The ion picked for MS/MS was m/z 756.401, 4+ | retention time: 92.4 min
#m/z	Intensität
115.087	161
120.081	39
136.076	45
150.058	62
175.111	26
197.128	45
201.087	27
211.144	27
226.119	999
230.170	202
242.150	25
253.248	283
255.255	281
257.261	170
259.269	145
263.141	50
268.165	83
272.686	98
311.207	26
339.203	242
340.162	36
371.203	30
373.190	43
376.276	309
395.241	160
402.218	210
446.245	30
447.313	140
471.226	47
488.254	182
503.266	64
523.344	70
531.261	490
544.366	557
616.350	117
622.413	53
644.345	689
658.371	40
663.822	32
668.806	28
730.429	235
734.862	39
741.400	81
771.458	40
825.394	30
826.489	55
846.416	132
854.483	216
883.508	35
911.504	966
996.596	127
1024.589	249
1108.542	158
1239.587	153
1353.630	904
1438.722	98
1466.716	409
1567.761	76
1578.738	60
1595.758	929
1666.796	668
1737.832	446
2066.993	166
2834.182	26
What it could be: {"(+229.16)-TDREDVYMNIEAALTDLIGEPAK(+229.16)": 0.99}
PTMs: a TMT 6/10/11-plex tag on the N-terminus and a TMT 6/10/11-plex tag on K23 | Molecular formula: C126[13C]8H218N30[15N]2O44S | Intensity explained: 47% | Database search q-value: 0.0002 | Protein: argininosuccinate lyase (KIW84_051596, A0A9D5AG87) | Protein's organism: Pisum sativum
Peak identities: b11 1595.758, b9 1353.630, b12 1666.796, y3 544.366, b13 1737.832, b10 1466.716, y1 376.276, y5 730.429, tag ion 230.170, b16 2066.993, b7 1108.542, b8 1239.587, y2 447.313, b5 846.416, a10 1438.722, y3(2+) 272.686, a11 1567.761, b11-NH3 1578.738, y6-NH3 826.489, internal VY 263.141, Imm-Y 136.076, b12-NH3(2+) 825.394, b2 446.245, b9-NH3(2+) 668.806, internal EA 201.087

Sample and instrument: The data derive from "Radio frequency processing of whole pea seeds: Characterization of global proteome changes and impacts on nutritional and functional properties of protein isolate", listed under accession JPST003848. Organism of origin: Lathyrus oleraceus subsp. oleraceus. The sample: material: seed protein isolate. Enzyme used for proteolysis: trypsin. The instrument was Q Exactive.